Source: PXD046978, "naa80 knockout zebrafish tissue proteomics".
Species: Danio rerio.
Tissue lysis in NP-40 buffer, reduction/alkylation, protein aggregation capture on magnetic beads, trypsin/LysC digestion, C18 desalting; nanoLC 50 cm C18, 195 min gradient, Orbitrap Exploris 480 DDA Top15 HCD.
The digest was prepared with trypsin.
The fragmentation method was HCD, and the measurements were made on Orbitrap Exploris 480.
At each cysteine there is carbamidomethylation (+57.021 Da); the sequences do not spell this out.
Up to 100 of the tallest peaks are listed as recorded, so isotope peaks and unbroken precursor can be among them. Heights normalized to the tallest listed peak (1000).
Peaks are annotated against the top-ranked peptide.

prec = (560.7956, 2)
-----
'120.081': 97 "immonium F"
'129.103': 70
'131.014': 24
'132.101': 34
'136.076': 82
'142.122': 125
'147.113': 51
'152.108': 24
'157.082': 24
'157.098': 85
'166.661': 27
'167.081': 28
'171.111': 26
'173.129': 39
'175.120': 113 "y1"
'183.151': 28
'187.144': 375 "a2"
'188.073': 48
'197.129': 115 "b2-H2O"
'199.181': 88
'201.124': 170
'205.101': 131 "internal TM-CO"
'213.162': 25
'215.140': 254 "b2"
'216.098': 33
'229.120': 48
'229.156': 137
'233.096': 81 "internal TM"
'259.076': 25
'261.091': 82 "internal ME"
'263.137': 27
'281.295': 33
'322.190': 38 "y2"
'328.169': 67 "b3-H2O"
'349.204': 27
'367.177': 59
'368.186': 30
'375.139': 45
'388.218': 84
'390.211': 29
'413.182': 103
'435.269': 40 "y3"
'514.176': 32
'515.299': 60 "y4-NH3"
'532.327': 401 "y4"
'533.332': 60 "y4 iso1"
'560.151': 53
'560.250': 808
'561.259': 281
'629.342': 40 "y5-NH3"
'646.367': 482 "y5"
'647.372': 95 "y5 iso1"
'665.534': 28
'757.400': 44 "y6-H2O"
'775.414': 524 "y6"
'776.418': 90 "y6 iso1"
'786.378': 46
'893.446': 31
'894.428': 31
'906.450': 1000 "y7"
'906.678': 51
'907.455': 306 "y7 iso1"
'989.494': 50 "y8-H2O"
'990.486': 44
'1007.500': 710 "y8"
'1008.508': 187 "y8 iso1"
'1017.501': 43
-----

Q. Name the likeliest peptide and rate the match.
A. ITMENPLFR - almost certain

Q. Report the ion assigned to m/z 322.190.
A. The ion y2 gives the peak at m/z 322.190; it corresponds to the last 2 residues (FR), charge 1+.